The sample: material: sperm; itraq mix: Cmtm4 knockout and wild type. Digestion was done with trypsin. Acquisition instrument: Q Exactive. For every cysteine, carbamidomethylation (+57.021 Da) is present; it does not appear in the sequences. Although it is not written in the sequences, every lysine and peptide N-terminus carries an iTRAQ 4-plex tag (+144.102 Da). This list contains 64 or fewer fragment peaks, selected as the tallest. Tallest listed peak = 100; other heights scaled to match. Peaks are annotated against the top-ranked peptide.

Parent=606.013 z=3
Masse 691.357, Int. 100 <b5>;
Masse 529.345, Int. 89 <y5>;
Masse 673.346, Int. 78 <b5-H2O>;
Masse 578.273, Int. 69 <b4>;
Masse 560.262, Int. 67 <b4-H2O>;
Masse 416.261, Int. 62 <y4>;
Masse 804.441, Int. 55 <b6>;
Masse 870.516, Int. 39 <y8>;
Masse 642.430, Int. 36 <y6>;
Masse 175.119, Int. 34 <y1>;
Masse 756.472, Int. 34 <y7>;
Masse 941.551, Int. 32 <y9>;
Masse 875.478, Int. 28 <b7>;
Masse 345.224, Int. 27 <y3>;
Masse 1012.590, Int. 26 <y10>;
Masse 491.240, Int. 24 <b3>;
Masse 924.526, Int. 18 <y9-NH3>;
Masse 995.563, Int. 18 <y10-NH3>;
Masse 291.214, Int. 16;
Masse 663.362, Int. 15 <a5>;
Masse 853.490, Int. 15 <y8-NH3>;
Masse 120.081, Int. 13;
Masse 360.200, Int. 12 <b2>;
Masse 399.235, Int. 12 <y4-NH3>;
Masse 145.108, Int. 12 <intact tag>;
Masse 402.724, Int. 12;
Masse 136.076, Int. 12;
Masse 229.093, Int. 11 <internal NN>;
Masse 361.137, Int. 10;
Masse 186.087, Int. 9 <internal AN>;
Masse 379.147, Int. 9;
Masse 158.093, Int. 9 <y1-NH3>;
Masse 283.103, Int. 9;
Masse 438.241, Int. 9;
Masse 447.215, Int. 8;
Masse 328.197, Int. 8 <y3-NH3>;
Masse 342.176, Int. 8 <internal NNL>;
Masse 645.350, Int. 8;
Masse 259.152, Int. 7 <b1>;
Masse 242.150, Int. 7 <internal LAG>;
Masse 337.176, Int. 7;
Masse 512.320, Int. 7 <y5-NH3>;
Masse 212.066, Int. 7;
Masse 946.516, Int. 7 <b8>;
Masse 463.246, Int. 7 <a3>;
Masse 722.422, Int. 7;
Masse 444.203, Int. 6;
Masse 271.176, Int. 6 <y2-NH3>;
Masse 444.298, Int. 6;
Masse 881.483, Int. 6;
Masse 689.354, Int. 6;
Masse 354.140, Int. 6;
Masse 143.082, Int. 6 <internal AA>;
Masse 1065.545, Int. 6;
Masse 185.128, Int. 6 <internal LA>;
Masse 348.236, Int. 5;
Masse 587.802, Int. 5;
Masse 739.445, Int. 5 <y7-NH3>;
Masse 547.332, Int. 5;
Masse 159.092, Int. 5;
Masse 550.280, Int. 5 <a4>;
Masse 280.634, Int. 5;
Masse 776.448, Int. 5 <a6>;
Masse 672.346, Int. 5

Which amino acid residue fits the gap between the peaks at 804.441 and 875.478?
It works out to 71.037, which fits alanine (A) (residue mass 71.037).

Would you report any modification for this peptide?
Negative.

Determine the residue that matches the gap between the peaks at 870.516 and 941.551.
Gap 71.035: alanine (A), residue mass 71.037.

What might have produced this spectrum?
NTMSLLAANNLLAGLR
P(correct): 99%